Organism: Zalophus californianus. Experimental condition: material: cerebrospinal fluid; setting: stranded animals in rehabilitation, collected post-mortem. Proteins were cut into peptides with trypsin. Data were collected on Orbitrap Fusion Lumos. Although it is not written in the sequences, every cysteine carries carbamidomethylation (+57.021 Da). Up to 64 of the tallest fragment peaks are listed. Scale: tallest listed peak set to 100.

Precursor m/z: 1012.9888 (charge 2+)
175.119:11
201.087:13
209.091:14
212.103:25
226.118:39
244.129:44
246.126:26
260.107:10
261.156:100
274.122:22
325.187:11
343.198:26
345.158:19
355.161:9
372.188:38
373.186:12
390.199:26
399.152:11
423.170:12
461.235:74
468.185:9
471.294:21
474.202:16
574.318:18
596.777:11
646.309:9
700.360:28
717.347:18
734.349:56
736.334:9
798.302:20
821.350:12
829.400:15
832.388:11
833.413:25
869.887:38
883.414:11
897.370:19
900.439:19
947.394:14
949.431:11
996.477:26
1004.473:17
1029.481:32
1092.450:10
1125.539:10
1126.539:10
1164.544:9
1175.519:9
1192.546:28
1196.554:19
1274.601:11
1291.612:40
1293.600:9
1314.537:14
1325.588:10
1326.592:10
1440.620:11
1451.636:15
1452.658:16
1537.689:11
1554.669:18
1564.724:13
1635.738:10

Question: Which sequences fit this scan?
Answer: {"KVDKNDEAEYVCIAENK": "99%"}

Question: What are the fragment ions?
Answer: 261.156 (y2), 390.199 (y3), 461.235 (y4), 574.318 (y5), 734.349 (y6), 833.413 (y7), 996.477 (y8), 1125.539 (y9), 1196.554 (y10), 1325.588 (y11), 1440.620 (y12), 1554.669 (y13), 343.198 (b3), 471.294 (b4), 700.360 (b6), 829.400 (b7), 900.439 (b8), 1029.481 (b9), 1192.546 (b10), 596.777 (b10++), 1291.612 (b11), 646.309 (b11++), 1451.636 (b12), 1564.724 (b13), 1635.738 (b14), 244.129 (y2-NH3), 372.188 (y3-H2O), 325.187 (b3-H2O), 883.414 (b8-NH3), 1175.519 (b10-NH3), 1274.601 (b11-NH3), 1164.544 (a10), 1004.473 (prec-NH3++), 201.087 (int EA), 246.126 (int CI-CO), 260.107 (int VC), 274.122 (int CI), 345.158 (int CIA), 423.170 (int YVC), 474.202 (int CIAE), 1126.539 (y9 iso1), 1326.592 (y11 iso1)

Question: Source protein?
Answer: Neural cell adhesion molecule 1 (NCAM1, A0A6J2BRR0), residues 275 to 291.

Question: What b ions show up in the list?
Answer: b3, b4, b6, b7, b8, b9, b10, b11, b12, b13 and b14.